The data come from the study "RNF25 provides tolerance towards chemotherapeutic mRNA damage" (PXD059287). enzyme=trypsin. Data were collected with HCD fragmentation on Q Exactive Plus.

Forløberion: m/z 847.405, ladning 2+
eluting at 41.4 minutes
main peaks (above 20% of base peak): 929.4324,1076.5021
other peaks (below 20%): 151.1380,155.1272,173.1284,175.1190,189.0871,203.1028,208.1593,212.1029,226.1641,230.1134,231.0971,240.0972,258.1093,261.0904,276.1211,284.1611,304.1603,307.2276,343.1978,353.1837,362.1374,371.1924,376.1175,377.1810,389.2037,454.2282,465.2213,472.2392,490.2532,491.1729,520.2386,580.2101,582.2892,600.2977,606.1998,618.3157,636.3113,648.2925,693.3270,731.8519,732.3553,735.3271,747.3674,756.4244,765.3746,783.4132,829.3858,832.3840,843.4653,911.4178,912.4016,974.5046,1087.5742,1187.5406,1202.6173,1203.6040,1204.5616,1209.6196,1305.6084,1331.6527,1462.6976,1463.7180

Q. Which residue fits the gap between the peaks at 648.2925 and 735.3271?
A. The separation is 87.0346, consistent with serine (S) at residue mass 87.0320.

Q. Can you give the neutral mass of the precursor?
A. 1692.795 Da, i.e. (m/z − 1.00728) × 2.

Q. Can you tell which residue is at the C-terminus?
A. R, arginine.

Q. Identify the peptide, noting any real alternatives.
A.
  TSSLTQFPPSQSEER	99%

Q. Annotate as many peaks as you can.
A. 175.1190 [y1], 304.1603 [y2], 520.2386 [y4], 648.2925 [y5], 735.3271 [y6], 832.3840 [y7], 929.4324 [y8], 465.2213 [y8 2+], 1076.5021 [y9], 1204.5616 [y10], 1305.6084 [y11], 189.0871 [b2], 276.1211 [b3], 389.2037 [b4], 490.2532 [b5], 618.3157 [b6], 765.3746 [b7], 911.4178 [y8-H2O], 912.4016 [y8-NH3], 1187.5406 [y10-NH3], 258.1093 [b3-H2O], 371.1924 [b4-H2O], 472.2392 [b5-H2O], 600.2977 [b6-H2O], 747.3674 [b7-H2O], 212.1029 [internal-TQ-H2O], 230.1134 [internal-TQ], 343.1978 [internal-LTQ], 377.1810 [internal-TQF]